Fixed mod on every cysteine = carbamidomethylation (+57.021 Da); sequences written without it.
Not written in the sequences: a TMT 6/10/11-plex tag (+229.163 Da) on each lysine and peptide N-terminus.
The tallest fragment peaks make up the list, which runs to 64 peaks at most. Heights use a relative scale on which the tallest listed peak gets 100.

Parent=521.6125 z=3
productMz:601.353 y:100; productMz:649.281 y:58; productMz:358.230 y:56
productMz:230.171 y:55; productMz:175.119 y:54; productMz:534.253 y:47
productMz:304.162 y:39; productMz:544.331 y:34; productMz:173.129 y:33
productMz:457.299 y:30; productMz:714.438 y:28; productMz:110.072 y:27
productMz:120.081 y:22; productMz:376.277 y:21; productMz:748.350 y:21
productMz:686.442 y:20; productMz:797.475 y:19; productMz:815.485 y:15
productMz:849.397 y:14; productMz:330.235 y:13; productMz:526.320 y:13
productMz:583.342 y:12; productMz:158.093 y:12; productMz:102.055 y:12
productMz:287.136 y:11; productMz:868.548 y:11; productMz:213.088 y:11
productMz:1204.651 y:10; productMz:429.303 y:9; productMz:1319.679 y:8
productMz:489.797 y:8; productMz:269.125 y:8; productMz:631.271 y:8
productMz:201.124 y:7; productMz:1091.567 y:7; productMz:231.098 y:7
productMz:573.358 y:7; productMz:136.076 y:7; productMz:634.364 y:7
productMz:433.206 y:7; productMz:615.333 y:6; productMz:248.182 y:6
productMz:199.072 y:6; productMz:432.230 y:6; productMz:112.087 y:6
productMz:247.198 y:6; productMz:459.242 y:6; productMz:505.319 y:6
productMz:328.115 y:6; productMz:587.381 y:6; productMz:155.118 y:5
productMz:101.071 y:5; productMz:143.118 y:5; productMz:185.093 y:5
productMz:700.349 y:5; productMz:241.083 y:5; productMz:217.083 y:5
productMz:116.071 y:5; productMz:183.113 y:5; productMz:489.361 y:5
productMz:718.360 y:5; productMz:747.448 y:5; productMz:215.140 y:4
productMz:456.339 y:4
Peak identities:
101.07,Q immonium
102.06,E immonium
112.09,R-NH3 immonium
158.09,y1-NH3
173.13,internal TV-CO
175.12,y1
183.11,internal TV-H2O
199.07,internal DT-H2O
201.12,internal TV
213.09,internal TE-H2O
215.14,internal LT
217.08,internal DT
230.17,cleaved tag
231.10,internal TE
287.14,y2-NH3
304.16,y2
330.24,a1
358.23,b1
429.30,a2
433.21,y3
457.30,b2
526.32,b3-H2O
534.25,y4
544.33,b3
573.36,a4
583.34,b4-H2O
601.35,b4
631.27,y5-H2O
649.28,y5
686.44,a5
714.44,b5
748.35,y6
797.48,b6-H2O
815.49,b6
849.40,y7
Suggested sequence: QVSGLTVDTEER (prob. 0.99)
Mods: only the fixed ones
Monoisotopic mass: 1561.8151 Da
Error: +0.4 ppm
Backbone bonds with an ion: 11 of 11
Protein: Eukaryotic translation initiation factor 4 gamma 3 (EIF4G3, O43432)
Position in protein: 776-787
Measured neutral mass: 1561.816 Da
Order not shown by the fragments: none

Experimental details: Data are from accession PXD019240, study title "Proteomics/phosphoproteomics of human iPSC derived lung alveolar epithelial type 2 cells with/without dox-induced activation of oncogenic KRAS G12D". The sample comes from Homo sapiens. Conditions of this sample: strain: iPSC line with NKX2-1 GFP and SFTPC tdTomato reporters; material: iPSC-derived alveolar epithelial type 2 cells; genotype: doxycycline-inducible KRAS G12D in AAVS1; extract: whole proteome; tmt mix: doxycycline vs vehicle. Digestion: trypsin. The mass spectrometer used for acquisition was Q Exactive HF-X. Fragments with a clear isotope pattern were recalculated as singly charged ions.